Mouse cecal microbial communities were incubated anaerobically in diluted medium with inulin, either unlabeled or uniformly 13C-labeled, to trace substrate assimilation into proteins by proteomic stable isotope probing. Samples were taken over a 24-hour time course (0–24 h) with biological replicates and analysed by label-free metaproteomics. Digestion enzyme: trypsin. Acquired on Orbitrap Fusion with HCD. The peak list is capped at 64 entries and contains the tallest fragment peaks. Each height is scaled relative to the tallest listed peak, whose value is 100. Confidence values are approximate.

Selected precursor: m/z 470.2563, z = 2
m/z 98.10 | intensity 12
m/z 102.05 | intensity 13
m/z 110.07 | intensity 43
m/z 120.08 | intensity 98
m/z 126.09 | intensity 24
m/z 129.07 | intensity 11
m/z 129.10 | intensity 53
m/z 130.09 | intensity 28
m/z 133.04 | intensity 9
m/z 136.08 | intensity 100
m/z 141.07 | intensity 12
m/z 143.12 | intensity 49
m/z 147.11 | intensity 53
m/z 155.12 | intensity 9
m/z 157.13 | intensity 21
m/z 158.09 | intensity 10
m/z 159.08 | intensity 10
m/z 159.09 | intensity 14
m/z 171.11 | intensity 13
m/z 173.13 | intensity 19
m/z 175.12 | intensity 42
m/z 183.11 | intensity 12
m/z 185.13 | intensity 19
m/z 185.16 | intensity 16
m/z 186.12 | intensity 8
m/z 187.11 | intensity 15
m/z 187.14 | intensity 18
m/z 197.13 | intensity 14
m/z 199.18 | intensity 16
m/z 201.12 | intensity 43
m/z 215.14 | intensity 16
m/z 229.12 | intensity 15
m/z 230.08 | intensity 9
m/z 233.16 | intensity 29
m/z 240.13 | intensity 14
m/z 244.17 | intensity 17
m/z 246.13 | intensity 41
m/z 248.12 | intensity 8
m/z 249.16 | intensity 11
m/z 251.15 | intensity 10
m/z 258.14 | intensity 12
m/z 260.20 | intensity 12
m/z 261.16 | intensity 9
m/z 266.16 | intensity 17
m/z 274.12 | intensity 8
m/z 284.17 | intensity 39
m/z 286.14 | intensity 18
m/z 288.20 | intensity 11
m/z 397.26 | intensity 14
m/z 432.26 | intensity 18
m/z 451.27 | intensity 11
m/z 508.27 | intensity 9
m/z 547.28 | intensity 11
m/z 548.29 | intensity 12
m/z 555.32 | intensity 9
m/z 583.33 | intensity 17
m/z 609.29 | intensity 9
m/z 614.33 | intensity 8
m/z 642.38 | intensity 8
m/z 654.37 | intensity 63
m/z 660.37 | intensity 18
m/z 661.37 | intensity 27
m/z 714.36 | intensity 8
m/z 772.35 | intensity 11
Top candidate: DGIAWLHK
Certainty: confident
Molecular formula: C44H66N12O11 | Error: +0.7 ppm | Bond coverage: 5 of 7 | Order taken from the database: D1-I3
Peak identities:
Imm-H	110.07
y1-H2O	129.10
y1-NH3	130.09
y1	147.11
Imm-W	159.09
a3	258.14
y2-H2O	266.16
y2	284.17
b3	286.14
y3	397.26
internal AWLH	508.27
y4	583.33
y5	654.37